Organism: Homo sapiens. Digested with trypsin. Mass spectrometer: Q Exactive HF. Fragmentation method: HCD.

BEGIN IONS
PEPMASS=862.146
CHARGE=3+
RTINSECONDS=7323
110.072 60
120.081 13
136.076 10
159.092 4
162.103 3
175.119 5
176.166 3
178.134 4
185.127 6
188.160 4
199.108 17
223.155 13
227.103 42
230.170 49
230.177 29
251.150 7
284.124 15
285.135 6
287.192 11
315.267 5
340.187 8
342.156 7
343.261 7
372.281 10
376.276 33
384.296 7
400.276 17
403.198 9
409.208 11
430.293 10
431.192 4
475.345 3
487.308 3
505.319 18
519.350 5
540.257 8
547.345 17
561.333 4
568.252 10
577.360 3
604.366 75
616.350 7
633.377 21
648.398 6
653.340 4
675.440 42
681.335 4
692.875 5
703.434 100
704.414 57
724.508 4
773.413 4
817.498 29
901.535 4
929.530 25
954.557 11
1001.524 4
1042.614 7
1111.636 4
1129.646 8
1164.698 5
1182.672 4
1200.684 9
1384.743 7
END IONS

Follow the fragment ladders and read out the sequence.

In neutral form, the 3+ precursor at m/z 862.146 has a mass of 2583.416 Da.

We read the y series from the C-terminus, starting from water plus a proton (19.018):
y1 376.276: +357.258 = K(+229.16)
y2 505.319: +129.043 = E
y3 633.377: +128.058 = Q
y4 704.414: +71.037 = A
y5 817.498: +113.084 = L/I
y6 954.557: +137.059 = H
y? 1384.743: +430.186 = residues left unassigned
From the final y ion to the full peptide (MH+): 1199.68 = residues left unassigned

In the b series, reading runs from the N-terminus and begins at a proton (1.007):
b1 287.192: +286.185 = G with the terminal +229.16
b2 400.276: +113.084 = L/I
b3 547.345: +147.069 = F
b4 604.366: +57.021 = G
b5 703.434: +99.068 = V
b7 929.530: +226.096 = a gap that could be E + P
b8 1042.614: +113.084 = L/I
b9 1129.646: +87.032 = S
b10 1200.684: +71.038 = A

Sequence with mass gaps: (tmt)-GLFGV<gap 226.096>LSA<gap 430.186>HLAQEK(tmt). Any L could be I.

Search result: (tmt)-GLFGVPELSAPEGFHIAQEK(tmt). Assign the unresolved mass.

226.096 = PE (calculated 226.095)
430.186 = PEGF (calculated 430.185)
Calculated mass 2583.410 Da; observed 2583.416 Da.

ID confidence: confident
Peak identities:
110.072: immonium H
120.081: immonium F
185.127: IA internal
199.108: PE-CO internal
223.155: HI-CO internal
227.103: PE internal
230.170: cleaved tag
251.150: HI internal
284.124: PEG internal
285.135: FH internal
287.192: b1
340.187: PEL internal
342.156: GFH internal
372.281: a2
376.276: y1
400.276: b2
431.192: PEGF internal
487.308: y2-H2O
505.319: y2
519.350: a3
547.345: b3
568.252: PEGFH internal
604.366: b4
616.350: y3-NH3
633.377: y3
675.440: a5
681.335: PEGFHI internal
692.875: y10²⁺
703.434: b5
704.414: y4
817.498: y5
901.535: a7
929.530: b7
954.557: y6
1042.614: b8
1111.636: b9-H2O
1129.646: b9
1182.672: b10-H2O
1200.684: b10
1384.743: y10